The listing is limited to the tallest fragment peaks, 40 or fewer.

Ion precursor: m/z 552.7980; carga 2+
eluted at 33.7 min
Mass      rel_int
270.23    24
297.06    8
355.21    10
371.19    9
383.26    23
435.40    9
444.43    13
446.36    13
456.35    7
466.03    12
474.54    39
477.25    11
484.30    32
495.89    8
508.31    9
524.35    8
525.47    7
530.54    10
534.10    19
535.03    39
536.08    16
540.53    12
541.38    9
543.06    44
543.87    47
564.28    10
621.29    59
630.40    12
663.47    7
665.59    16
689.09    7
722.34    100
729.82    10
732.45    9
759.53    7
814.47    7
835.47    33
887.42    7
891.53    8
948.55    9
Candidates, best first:
1) GVLITGSN(+0.98)ASGK	good
Share of listed intensity explained: 52% | Backbone bonds with an ion: 7 of 11 | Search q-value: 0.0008 | Protein: MutS domain V (SAMN02745229_01046, A0A1M5WK65) | Location: 367-378 | Order not fixed by the main ion series: G1-V2, N8-A9, S10-K12
Fragment matches:
mz,ion
270.23,b3
355.21,a4
383.26,b4
456.35,a5
477.25,y5
484.30,b5
541.38,b6
543.87,p-H2O^2+
564.28,y6
621.29,y7
722.34,y8
814.47,b9
835.47,y9
948.55,y10

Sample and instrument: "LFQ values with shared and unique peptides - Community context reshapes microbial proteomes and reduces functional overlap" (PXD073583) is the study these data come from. Synthetic consortia of gut-derived bacteria were grown as single cultures, pairwise cultures and four-member communities in YCFA medium with wheat straw fiber or fructose as the carbon source. Proteomes of cell pellets and supernatants were profiled to test how community partners, versus carbon source, shape each species' protein abundance and functional overlap. Sample conditions: medium: YCFA medium. Protein digestion was performed with trypsin. Fragmentation = CID. MS2 resolution: low (0.5 m/z tolerance).